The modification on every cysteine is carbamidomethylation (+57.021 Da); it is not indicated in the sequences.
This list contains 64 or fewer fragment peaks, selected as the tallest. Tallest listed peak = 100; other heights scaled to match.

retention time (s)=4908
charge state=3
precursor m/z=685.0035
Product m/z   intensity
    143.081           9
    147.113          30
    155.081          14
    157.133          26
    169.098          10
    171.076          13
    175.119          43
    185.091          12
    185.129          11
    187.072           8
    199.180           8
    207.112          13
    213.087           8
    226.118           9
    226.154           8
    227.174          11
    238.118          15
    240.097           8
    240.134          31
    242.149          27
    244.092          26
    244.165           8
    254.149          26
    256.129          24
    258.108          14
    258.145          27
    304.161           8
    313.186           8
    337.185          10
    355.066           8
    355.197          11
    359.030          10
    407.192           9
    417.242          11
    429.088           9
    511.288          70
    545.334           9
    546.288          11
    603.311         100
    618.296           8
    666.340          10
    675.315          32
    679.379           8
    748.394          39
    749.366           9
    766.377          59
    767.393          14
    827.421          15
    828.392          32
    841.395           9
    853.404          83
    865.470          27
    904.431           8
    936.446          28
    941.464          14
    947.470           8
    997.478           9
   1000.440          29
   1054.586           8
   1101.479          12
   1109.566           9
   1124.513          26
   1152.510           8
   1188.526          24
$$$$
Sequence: KEPGVPASVSTM[+15.9949]SYGELER
Reliability: 0.99
Next best: none in contention
Elemental formula: C87H141N23O32S
Theoretical neutral mass: 2051.9834 Da
Mass error: +2.6 ppm
Share of listed intensity explained: 59%
Backbone bonds with an ion: 14 of 18
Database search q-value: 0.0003
Observed mass: 2051.989 Da
Ion assignments: 603.311 [y5], 853.404 [y7], 511.288 [b5], 766.377 [y6], 175.119 [y1], 748.394 [b8-H2O], 240.134 [b2-H2O], 1000.440 [y8], 936.446 [y8-CH4SO], 865.470 [b9], 258.145 [b2], 254.149 [internal PGV], 256.129 [internal PAS], 1188.526 [y10], 238.118 [internal PAS-H2O], 155.081 [internal PG], 1101.479 [y9], 417.242 [y3], 546.288 [y4], 355.197 [b3], 169.098 [b3-H2O++], 337.185 [b3-H2O], 841.395 [y16-NH3++], 187.072 [internal GE], 304.161 [y2], 679.379 [b7]

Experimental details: Material from Mus musculus was analysed. Enzyme: trypsin. Measured on Q Exactive Plus (HCD).